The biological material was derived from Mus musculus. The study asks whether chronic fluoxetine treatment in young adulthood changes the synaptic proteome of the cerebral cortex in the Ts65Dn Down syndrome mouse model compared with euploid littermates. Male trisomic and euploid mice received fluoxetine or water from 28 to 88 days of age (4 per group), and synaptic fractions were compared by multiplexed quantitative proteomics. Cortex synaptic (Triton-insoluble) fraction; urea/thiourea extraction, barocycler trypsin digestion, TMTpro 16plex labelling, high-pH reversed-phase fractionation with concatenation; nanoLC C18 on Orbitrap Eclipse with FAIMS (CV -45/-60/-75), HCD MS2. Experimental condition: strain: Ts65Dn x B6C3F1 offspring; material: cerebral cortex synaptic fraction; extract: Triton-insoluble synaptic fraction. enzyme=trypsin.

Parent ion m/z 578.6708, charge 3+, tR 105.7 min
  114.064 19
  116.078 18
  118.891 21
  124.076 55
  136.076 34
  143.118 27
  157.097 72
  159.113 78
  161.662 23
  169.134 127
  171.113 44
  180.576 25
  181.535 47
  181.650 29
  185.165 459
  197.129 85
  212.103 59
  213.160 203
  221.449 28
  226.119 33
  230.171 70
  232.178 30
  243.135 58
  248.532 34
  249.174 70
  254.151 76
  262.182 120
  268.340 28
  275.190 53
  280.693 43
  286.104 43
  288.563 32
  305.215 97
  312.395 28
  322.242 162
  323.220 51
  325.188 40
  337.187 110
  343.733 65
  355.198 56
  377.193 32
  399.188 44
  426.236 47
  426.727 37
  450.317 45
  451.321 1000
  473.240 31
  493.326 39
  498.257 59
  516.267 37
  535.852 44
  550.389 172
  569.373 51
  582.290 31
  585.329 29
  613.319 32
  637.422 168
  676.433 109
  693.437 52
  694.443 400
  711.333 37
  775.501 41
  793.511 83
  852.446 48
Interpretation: VLESSPVGTAVGSVK[TMTpro]
Reliability: high, 99%
Matched intensity: 65%; Backbone bonds with an ion: 8 of 14; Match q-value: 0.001; From protein: Cadherin-10 (Cdh10, P70408); Protein positions: 278-292; Taxon: Mus musculus; Order taken from the database: V1-L2, E3-S5, V7-A10
Identified fragments: 143.118 [internal-AV-CO]; 157.097 [internal-VG]; 169.134 [internal-PV-CO]; 171.113 [internal-AV]; 185.165 [a2]; 197.129 [internal-PV]; 213.160 [b2]; 243.135 [internal-LE]; 254.151 [internal-PVG]; 305.215 [cleaved tag]; 355.198 [internal-PVGT]; 426.236 [internal-PVGTA]; 451.321 [y1]; 498.257 [b5-H2O]; 516.267 [b5]; 550.389 [y2]; 585.329 [a6]; 613.319 [b6]; 637.422 [y3]; 676.433 [y4-H2O]; 694.443 [y4]; 775.501 [y5-H2O]; 793.511 [y5]; 852.446 [b9-H2O]